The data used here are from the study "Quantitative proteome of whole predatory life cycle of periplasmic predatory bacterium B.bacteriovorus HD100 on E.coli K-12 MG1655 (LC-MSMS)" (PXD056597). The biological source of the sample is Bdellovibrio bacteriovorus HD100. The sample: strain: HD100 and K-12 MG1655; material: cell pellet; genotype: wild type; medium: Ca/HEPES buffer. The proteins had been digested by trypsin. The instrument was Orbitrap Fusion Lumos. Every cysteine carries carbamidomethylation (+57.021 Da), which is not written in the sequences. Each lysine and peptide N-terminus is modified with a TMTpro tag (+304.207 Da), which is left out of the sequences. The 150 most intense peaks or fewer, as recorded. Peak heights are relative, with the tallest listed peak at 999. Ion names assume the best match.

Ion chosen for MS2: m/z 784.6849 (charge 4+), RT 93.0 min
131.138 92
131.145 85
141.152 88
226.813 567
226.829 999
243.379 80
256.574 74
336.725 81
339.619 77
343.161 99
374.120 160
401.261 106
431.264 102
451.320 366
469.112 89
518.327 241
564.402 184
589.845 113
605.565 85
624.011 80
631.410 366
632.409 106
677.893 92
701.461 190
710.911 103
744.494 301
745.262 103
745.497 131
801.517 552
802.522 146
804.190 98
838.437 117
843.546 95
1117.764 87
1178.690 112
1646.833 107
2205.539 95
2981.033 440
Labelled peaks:
mz,ion
451.320,y1 +K
564.402,y2 +L
701.461,y3 +H
843.546,y5 +AA
1178.690,y8 +STF
589.845,y8++
431.264,y9+++ +L
710.911,y10++ +E
518.327,b2 +NV
631.410,b3 +L
744.494,b4 +I
801.517,b5 +G
343.161,GIGD internal
374.120,DEE internal
131.138,tag reporter
131.145,tag reporter
632.409,b3 isotope
745.497,b4 isotope
802.522,b5 isotope
Peptide: NVLIGIGDAQSVDEELSTFAAHLK
Assignment confidence: 0.90
Theoretical neutral mass: 3134.7109 Da
Matched intensity: 51%
From protein: Endonuclease MutS2 (mutS, Q6MNH7)
Residues: 368-391